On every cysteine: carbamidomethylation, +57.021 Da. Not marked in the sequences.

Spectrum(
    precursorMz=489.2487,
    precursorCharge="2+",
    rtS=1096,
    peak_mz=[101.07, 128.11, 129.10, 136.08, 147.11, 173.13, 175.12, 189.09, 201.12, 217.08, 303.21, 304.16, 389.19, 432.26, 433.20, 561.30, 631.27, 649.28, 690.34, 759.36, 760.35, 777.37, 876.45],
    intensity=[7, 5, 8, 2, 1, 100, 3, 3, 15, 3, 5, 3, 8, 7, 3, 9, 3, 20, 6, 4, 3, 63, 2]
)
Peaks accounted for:
- y1 +K, 147.11
- y2 +R, 303.21
- y3 +E, 432.26
- y4 +E, 561.30
- y5 +E, 690.34
- y6 +S, 777.37
- y6++, 389.19
- y7 +V, 876.45
- b2 +TV, 201.12
- y1-H2O, 129.10
- y6-H2O, 759.36
- y6-NH3, 760.35
- a2, 173.13
- int(SE-CO), 189.09
- int(SE), 217.08
Hits:
- TVSEEERK: 99%
Mods: none; Elemental formula: C39H68N12O17; Precursor mass error: +0.3 ppm; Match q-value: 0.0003; Protein: Myosin light chain kinase, smooth muscle (MYLK, Q15746); Residues: 937-944; Neutral mass: 976.483 Da

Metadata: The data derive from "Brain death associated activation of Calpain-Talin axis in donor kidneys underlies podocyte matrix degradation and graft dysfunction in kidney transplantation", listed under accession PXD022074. Sample species: Homo sapiens. Sample conditions: run type: fraction series; material: kidney cortex biopsy, pooled; fraction: gel slice 06. Digestion protease: trypsin. Data were collected on Q Exactive HF.